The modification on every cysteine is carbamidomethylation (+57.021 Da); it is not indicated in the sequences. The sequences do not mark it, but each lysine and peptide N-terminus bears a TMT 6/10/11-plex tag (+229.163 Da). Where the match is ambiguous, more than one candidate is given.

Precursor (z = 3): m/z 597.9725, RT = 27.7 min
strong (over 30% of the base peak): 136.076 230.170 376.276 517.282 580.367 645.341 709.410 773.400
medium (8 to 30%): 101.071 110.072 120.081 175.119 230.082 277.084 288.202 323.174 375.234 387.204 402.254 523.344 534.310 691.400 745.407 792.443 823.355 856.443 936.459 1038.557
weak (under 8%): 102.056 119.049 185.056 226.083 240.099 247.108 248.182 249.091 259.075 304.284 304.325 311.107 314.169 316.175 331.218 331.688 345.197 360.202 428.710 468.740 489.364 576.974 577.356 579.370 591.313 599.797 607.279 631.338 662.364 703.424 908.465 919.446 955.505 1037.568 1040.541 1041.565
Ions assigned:
y1 376.28
y2 523.34
y3 580.37
y4 709.41
y5 856.44
b1 331.22
b2 402.25
b3 517.28
b4 645.34
b5 773.40
b6 936.46
y4-H2O 691.40
y5-CH4SO 792.44
y6-CH4SO 955.51
a5 745.41
a6 908.47
internal M[Oxidation]E-CO 249.09
internal M[Oxidation]E-H2O 259.08
internal M[Oxidation]E 277.08
internal YM[Oxidation] 311.11
imm Q 101.07
imm E 102.06
imm F 120.08
imm Y 136.08
intact tag 230.17
Ranked matches:
1) TADQQYM[Oxidation]EGFK	secure
Formula: C73[13C]8H124N16[15N]2O25S
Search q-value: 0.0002
From protein: Hsp90 co-chaperone Cdc37 (Cdc37, Q63692)
Residues whose order the peaks leave open: none

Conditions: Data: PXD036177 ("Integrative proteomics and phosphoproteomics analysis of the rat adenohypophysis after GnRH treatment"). The sample material stems from Rattus norvegicus. The sample: material: adenohypophysis; multiplexed conditions: negative control and GnRH (gonadorelin) treated. Digested with trypsin. Instrument used: Q Exactive HF. Fragmentation used: HCD.